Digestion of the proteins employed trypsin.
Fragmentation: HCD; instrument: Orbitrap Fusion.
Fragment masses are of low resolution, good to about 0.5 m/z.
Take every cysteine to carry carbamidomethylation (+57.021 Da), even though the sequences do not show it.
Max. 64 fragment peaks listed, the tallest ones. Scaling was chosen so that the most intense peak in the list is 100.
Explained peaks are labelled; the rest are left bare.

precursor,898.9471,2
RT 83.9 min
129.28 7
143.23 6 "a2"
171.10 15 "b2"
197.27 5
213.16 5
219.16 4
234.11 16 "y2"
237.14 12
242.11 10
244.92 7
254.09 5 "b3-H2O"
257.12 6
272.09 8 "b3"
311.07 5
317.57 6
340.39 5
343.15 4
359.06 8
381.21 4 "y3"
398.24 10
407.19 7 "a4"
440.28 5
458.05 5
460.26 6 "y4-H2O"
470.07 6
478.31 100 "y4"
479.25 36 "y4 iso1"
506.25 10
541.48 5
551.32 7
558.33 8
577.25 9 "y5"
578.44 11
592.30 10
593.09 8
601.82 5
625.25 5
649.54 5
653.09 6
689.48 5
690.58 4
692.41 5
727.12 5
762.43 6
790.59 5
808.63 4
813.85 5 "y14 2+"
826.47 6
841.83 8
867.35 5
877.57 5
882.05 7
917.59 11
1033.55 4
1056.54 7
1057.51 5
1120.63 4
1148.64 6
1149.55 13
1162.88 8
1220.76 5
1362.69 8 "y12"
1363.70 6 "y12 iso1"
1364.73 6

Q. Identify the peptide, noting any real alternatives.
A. VATYGADQDWLVPFSK, probability 99%

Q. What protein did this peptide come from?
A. 2-hydroxychromene-2-carboxylate isomerase (BK022_16255, A0A1S1P406), residues 99 to 114 (shared; other genes: 1).